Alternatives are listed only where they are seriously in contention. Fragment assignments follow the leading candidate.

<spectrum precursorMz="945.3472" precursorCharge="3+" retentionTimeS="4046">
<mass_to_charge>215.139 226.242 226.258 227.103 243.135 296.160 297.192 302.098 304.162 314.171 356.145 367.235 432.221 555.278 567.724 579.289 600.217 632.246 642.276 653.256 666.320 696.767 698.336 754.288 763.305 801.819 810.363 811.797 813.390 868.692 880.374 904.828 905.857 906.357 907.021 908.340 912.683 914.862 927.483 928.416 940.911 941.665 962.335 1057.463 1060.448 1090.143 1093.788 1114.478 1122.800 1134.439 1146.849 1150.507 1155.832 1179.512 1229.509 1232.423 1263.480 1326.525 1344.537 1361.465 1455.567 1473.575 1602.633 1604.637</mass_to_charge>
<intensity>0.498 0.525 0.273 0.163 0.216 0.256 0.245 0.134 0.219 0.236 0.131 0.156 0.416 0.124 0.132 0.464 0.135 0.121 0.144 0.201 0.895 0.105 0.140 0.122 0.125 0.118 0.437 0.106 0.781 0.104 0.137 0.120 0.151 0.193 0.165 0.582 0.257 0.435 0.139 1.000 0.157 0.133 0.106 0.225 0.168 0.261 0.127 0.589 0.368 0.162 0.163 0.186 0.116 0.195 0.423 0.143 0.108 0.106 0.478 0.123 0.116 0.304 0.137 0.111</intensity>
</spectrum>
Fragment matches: {"227.103": "int PE", "297.192": "b3-H3PO4", "302.098": "int EDG", "304.162": "y2", "356.145": "int PEE", "432.221": "y3", "555.278": "b5-H3PO4", "567.724": "b10-H3PO4(2+)", "579.289": "y4", "600.217": "int PEEED", "632.246": "b11-H3PO4(2+)", "653.256": "b5", "666.320": "y5", "696.767": "b12-H3PO4(2+)", "801.819": "y13(2+)", "811.797": "b14-H3PO4(2+)", "813.390": "y6", "904.828": "b16-H3PO4(2+)", "905.857": "y15-H2O(2+)", "906.357": "y15-NH3(2+)", "908.340": "b8-H3PO4", "912.683": "precursor-H3PO4(3+)", "914.862": "y15(2+)", "928.416": "y7", "962.335": "b17-H3PO4(2+)", "1057.463": "y8", "1114.478": "y9", "1134.439": "b10-H3PO4", "1229.509": "y10", "1232.423": "b10", "1263.480": "b11-H3PO4", "1326.525": "y11-H2O", "1344.537": "y11", "1361.465": "b11", "1455.567": "y12-H2O", "1473.575": "y12", "1602.633": "y13"}
Putative peptide: S[Phospho]VKEEDGT[Phospho]PEEEDDGEDFSFQER
Estimated confidence: 0.99
Chemical formula: C110H162N28O56P2
Mass error: +1.2 ppm
Matched intensity: 64%
Bonds covered: 14 of 22
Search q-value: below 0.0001
Measured neutral mass: 2833.020 Da

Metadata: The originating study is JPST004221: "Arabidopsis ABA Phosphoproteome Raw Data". The sample analysed here came from Arabidopsis thaliana. Recorded for this sample: strain: Col-0; genotype: wild type; material: root; treatment: abscisic acid (ABA); dose: 50 µM; time: 0 min; extract: phosphopeptide enrichment (HAMMOC). Peptides were produced with trypsin as the protease. These are HCD spectra acquired on Q Exactive.